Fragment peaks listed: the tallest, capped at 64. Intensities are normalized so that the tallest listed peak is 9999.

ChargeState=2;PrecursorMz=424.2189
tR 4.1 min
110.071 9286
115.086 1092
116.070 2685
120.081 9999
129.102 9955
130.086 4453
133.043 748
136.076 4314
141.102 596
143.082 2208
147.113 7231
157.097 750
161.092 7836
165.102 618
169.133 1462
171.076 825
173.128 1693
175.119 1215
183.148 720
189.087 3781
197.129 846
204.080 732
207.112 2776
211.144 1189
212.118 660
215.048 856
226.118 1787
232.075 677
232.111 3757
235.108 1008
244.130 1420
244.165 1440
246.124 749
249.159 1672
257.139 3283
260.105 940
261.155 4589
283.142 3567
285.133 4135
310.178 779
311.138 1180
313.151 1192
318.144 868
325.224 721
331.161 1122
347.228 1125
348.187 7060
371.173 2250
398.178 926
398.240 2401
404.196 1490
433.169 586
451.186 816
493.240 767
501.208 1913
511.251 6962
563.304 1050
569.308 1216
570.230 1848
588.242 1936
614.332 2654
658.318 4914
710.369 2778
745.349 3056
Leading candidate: HFTDSLK - 99%
Molecular formula: C38H58N10O12
Precursor error: -0.4 ppm
Matched intensity: 37%
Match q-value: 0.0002
Residues whose order the peaks leave open: T3-D4
What each peak is:
147.113: y1
347.228: y3
563.304: y5
710.369: y6
285.133: b2
501.208: b4
588.242: b5
129.102: y1-18
130.086: y1-17
570.230: b5-18
257.139: a2
110.071: immonium H
120.081: immonium F

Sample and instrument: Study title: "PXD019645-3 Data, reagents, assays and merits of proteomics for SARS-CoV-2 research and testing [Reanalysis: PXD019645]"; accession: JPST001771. The sample: material: cells. The peptides come from proteins digested with trypsin. Instrument = Orbitrap Fusion Lumos.